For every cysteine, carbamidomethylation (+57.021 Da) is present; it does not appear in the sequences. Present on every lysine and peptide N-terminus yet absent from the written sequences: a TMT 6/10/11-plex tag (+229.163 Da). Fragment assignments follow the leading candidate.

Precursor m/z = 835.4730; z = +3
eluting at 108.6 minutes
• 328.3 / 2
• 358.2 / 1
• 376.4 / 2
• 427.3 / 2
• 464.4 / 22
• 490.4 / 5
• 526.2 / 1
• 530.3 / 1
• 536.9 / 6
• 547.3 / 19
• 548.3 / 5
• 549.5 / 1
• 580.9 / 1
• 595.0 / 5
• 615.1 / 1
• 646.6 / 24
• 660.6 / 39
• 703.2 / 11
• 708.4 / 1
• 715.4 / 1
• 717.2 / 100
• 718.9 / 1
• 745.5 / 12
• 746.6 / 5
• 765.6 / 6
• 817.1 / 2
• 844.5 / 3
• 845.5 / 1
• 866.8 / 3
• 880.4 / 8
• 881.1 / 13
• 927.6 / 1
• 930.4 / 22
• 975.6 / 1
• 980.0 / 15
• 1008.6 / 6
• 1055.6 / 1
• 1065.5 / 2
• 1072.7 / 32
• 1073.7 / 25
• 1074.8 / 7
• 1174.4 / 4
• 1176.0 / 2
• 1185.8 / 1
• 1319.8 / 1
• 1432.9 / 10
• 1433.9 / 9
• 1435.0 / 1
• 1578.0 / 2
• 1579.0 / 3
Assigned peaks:
mz,ion
376.4,y1
464.4,b4++
490.4,y2
536.9,y8++
547.3,y3
548.3,y3 13C
595.0,b6++
646.6,y4
660.6,b7++
717.2,b8++
745.5,y5
746.6,y5 13C
765.6,b9++
844.5,y6
845.5,y6 13C
880.4,b11++
927.6,b4
930.4,b12++
980.0,b13++
1072.7,y8
1073.7,y8 13C
1185.8,y9
1432.9,b8
1433.9,b8 13C
1578.0,y12
Peptide: QKPDTCMIPMVVVGNK (prob. 0.99)
Modifications: only the fixed ones; Molecular formula: C101[13C]12H193N24[15N]3O29S3; Monoisotopic mass: 2503.3933 Da; Error: +1.5 ppm; Share of listed intensity explained: 84%; Bonds covered: 11 of 15; Protein match: Ras-related protein Rap-1 (PAPYR_7758, A0ABQ8UHZ1); Residues: 104-119; Protein's organism: Paratrimastix pyriformis

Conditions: The origin of the sample is Paratrimastix pyriformis. The sample: material: cells; tmt channels: differential centrifugation subcellular fractions (LOPIT). Cleavage enzyme: trypsin. Fragment spectra were generated by CID and measured on Orbitrap Fusion. MS2 resolution: low (0.5 m/z tolerance).